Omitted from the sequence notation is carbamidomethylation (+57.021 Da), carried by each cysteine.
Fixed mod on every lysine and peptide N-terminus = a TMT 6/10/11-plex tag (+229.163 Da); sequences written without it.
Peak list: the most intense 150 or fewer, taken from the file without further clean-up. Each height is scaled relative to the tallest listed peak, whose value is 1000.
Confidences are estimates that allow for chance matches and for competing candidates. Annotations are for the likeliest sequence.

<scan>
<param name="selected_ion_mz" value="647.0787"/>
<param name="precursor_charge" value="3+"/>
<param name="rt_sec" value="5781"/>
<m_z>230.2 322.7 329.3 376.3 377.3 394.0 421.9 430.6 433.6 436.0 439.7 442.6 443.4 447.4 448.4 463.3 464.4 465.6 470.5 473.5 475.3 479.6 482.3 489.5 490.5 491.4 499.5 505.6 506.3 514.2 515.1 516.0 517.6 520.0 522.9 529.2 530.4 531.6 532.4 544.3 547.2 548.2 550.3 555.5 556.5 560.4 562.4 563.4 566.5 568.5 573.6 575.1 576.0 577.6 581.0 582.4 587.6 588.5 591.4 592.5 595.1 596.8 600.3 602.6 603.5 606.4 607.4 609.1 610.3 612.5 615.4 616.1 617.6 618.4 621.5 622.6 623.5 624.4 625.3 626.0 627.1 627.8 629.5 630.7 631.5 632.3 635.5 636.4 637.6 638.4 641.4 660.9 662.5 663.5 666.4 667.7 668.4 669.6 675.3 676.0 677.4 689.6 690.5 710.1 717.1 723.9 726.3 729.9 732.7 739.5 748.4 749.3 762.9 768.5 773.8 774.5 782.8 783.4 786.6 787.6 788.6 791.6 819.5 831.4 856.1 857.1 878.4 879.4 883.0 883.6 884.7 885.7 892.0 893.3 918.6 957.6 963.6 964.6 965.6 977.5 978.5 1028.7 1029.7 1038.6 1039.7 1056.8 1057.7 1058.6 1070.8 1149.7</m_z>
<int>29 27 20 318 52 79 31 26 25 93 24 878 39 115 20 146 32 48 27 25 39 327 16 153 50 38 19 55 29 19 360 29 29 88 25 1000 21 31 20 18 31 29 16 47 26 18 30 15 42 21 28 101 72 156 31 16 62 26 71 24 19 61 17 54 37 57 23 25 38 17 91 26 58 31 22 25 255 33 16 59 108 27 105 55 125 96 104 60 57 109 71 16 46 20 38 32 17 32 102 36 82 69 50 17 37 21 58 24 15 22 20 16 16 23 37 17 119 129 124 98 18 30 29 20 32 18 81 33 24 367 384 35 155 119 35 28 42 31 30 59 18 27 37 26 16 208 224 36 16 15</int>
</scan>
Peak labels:
  376.3 y1 +K
  489.5 y2 +L
  602.6 y3 +L
  689.6 y4 +S
  786.6 y5 +P
  883.6 y6 +P
  442.6 y6²⁺
  436.0 b4²⁺
  957.6 b5 +S
  479.6 b5²⁺
  1056.8 b6 +V
  529.2 b6²⁺
  577.6 b7²⁺ +P
  782.8 b11²⁺
  768.5 y5-H2O
  520.0 b6-H2O²⁺
  377.3 y1 M+1
  490.5 y2 M+1
Putative peptide: KGPESVPPSLLK
Confidence: very high
Other contenders: -
Chemical formula: C81[13C]12H158N17[15N]3O23
Precursor mass error: +1.0 ppm
Bonds covered: 8 of 11
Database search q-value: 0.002

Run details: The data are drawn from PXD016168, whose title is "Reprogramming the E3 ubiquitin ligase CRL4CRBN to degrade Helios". The specimen is from Homo sapiens. Conditions of this sample: run type: fraction series; strain: Jurkat; material: cells; health: T-cell acute lymphoblastic leukemia cell line; time: 4 hours; tmt channels: vehicle (DMSO) x3, ALV1 1 µM, ALV2 1 µM; fraction: 12. Protein cleavage by trypsin. Acquired on Orbitrap Fusion Lumos with CID. Low-resolution MS/MS; allow 0.5 m/z on fragment masses.